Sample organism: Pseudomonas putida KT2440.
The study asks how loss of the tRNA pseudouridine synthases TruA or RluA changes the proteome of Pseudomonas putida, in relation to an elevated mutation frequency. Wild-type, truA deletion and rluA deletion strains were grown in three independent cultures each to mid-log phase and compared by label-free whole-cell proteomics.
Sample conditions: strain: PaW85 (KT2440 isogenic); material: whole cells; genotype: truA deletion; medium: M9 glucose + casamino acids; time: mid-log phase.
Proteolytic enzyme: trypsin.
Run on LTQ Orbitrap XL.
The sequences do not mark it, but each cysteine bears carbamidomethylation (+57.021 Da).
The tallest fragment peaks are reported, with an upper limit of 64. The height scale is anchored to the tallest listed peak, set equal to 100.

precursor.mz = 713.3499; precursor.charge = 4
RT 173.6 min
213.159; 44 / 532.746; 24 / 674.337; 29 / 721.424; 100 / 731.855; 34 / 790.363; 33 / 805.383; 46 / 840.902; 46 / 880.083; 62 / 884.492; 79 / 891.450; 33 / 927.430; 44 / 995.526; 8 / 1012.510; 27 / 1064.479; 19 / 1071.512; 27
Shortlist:
- LVADWNKDEVAFDAVIHHGDSDQLR (tentative, 50%)
- LVADWQKDDVAFDAVIHHGDSDQLR (tentative, 40%)
More than one peptide fits the precursor and some of the fragments.
Precursor neutral mass: 2849.370 Da
Annotation, assuming the first: {"y23^3": 880.083, "y15^2": 840.902, "y14^2": 805.383, "b2": 213.159, "y8": 927.430, "y13^2": 731.855, "y7": 790.363, "y12^2": 674.337, "b9": 1071.512, "y9^2": 532.746, "y9": 1064.479}